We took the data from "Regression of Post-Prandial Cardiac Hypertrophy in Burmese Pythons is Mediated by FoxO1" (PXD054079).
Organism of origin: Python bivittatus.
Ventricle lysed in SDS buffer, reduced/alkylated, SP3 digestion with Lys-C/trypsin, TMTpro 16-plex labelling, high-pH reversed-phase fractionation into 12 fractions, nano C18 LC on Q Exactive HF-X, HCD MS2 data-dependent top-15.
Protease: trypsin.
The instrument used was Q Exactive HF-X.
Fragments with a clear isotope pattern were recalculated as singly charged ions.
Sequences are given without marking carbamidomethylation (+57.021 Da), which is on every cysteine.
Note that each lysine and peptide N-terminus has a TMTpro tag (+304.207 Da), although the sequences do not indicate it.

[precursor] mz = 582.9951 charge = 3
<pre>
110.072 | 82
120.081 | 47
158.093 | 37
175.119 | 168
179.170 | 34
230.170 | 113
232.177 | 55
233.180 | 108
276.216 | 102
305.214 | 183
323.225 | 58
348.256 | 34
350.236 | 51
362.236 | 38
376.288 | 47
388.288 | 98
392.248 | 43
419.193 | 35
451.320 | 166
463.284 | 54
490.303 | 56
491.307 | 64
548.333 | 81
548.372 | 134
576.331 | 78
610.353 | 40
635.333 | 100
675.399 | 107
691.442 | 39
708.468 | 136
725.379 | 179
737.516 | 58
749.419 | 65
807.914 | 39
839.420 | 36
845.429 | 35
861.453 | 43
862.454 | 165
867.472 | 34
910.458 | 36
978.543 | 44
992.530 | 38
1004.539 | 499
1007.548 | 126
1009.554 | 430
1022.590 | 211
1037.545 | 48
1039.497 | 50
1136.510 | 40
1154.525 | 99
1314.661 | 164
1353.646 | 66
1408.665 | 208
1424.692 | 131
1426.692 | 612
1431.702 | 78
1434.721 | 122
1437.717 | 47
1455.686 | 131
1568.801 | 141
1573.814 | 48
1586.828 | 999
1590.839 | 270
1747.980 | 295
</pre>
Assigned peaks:
  1022.590 y6
  305.214 intact tag
  725.379 b4
  451.320 y1
  708.468 y3
  463.284 b2
  1039.497 b7
  120.081 imm(F)
  610.353 b3
  691.442 y3-17
  362.236 b1
  910.458 b6
  839.420 b5
Candidates:
1. GTFDNAETRK (prob. 0.90)
PTMs: only the fixed ones; Calculated monoisotopic mass: 1745.9557 Da; Precursor error: +4.4 ppm; Intensity explained: 15%; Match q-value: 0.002; Source protein: Dynein heavy chain, cytosolic (DYNC1H1, A0A9F3QUA9); Species: Python bivittatus